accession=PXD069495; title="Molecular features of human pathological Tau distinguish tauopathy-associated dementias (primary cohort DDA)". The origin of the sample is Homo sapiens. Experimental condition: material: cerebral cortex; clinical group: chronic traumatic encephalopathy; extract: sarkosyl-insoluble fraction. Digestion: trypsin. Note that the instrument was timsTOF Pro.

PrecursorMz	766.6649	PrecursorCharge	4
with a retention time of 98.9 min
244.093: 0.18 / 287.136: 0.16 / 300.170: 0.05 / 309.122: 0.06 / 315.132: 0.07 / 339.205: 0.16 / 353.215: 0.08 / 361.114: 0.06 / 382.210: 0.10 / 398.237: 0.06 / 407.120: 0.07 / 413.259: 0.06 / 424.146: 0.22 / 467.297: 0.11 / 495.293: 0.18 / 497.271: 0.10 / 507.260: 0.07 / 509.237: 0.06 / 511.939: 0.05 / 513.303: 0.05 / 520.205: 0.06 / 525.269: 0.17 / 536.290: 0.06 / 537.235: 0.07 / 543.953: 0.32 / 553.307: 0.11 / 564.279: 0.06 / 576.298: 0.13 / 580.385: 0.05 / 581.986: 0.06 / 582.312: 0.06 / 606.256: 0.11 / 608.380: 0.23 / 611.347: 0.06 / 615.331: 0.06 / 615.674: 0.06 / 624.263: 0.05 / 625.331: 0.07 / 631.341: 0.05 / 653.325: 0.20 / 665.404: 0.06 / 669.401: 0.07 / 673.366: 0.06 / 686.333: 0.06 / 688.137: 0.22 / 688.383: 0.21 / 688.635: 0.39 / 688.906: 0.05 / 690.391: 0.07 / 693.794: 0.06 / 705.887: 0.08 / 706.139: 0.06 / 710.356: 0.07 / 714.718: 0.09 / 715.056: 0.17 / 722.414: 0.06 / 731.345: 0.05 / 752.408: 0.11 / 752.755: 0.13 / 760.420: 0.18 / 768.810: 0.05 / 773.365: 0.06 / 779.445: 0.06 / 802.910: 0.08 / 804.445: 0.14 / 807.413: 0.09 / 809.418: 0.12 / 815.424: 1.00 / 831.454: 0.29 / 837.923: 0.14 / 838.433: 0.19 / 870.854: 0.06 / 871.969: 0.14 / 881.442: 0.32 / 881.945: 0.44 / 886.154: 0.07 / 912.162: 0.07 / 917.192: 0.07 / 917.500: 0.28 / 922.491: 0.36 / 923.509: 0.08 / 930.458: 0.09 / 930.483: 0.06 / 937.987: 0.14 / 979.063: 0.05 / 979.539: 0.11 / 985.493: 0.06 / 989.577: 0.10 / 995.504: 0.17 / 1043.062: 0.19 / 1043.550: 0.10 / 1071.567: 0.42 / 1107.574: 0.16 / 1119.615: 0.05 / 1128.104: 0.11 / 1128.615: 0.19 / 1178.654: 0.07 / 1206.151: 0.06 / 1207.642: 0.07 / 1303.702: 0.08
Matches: {"AGDAPLQGVLGGALTIPC[+71.0371]HVHYLRPPPSR": 0.99}
Molecular formula: C137H219N41O37S
Protein's organism: Homo sapiens
Measured neutral mass: 3062.630 Da
Order taken from the database: A1-D3, P5-L6, G12-A13, P17-H19, V20-R24, P25-R29
Fragment assignments: {"244.09": "b3", "287.14": "a4", "315.13": "b4", "339.21": "internal-PLQ", "398.24": "internal-LQGV", "495.29": "internal-PLQGV", "497.27": "a6", "507.26": "b6-H2O", "525.27": "b6", "536.29": "y5-NH3", "543.95": "y13^3", "553.31": "y5", "608.38": "internal-PLQGVL", "611.35": "y10^2", "615.33": "y15^3", "625.33": "a7", "653.33": "b7", "705.89": "y26^4", "706.14": "y26^4+i", "710.36": "b8", "714.72": "y19^3", "715.06": "y19^3+i", "752.41": "y20^3", "804.45": "y22^3", "809.42": "b9", "815.42": "y13^2", "871.97": "y14^2", "917.19": "y25^3", "922.49": "b10", "979.54": "b11", "1043.06": "y18^2", "1071.57": "y19^2", "1107.57": "b13", "1119.62": "y20-NH3^2", "1128.10": "y20^2", "1128.62": "y20^2+i", "1206.15": "y22^2", "1303.70": "b15-H2O"}